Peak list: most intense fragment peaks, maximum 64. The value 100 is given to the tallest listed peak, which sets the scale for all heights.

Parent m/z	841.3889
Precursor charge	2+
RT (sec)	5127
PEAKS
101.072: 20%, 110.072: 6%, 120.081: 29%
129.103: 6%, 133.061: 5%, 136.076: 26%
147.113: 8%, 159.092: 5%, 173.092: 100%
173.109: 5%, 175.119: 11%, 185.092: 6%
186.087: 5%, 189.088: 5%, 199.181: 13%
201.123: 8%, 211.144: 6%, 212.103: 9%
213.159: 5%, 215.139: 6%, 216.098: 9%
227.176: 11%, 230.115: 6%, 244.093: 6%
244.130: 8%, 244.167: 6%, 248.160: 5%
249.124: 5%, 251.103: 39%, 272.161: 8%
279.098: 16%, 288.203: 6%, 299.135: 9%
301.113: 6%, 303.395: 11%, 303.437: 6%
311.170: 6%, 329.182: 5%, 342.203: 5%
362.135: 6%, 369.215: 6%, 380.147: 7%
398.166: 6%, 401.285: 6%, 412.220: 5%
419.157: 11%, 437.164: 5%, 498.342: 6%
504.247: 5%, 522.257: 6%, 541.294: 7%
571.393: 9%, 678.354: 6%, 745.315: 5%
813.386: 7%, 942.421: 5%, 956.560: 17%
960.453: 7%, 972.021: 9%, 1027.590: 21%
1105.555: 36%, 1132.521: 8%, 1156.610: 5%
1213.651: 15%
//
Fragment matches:
y2 +PG	173.092
y3 +A	244.130
y6 +PLS	541.294
y7 +H	678.354
y10 +FFC[Carbamidomethyl]	1132.521
b2 +DY	279.098
b3 +T	380.147
b4 +G	437.164
b3-H2O	362.135
b4-H2O	419.157
a2	251.103
internal TGL	272.161
internal PLSA	369.215
Imm-H	110.072
Imm-F	120.081
Imm-Y	136.076
Top candidate: DYTGLFFC[Carbamidomethyl]HPLSAPG - 0.99
Calculated mass: 1680.7606 Da
Precursor mass error: +1.6 ppm
Share of listed intensity explained: 42%
Bond coverage: 8 of 14
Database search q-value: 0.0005
Measured neutral mass: 1680.763 Da
Peptide ends: one end was not made by the enzyme
Order taken from the database: D1-Y2, F6-C8, P10-S12, P14-G15

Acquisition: The study's record names Homo sapiens and Mus musculus. Stool lysed in 5% SDS, S-trap tryptic digestion, Oasis HLB cleanup; nanoUPLC HSS T3 C18, 155 min gradient; Q Exactive HF-X data-dependent Top10 label-free acquisition. The proteins had been digested by trypsin. Note that fragmentation was by HCD.